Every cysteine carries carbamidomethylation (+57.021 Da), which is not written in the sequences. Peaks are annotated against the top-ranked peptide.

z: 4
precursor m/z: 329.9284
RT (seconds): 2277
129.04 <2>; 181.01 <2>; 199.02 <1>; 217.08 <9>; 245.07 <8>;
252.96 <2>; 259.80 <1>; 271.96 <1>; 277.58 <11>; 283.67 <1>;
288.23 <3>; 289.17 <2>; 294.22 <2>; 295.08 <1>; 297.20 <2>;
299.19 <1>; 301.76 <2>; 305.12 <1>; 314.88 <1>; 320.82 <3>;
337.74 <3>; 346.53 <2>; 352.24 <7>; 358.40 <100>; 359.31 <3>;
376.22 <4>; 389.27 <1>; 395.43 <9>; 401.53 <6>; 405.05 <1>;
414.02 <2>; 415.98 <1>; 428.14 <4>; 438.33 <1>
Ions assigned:
* 217.08 = a2
* 245.07 = b2
* 277.58 = y7^3+
* 288.23 = y5^2+
* 337.74 = y6^2+
* 358.40 = y9^3+ or b3
* 376.22 = y3
* 395.43 = y10-H2O^3+
Rank 1: DELERVAKSNR [99%]
Modified residues: none
Theoretical neutral mass: 1315.6844 Da
Precursor error: +0.1 ppm
Backbone bonds with an ion: 5 of 10
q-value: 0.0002
Neutral mass: 1315.684 Da

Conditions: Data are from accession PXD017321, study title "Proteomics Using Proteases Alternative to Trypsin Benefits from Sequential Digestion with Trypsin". The sample derives from Schizosaccharomyces pombe OY26. Experimental condition: strain: oy26; material: whole cell lysate; extract: in-gel digest with AspN. The peptides come from proteins digested with Asp-N. MS/MS on LTQ Orbitrap Elite, fragmentation by CID. Low-resolution MS/MS; allow 0.5 m/z on fragment masses.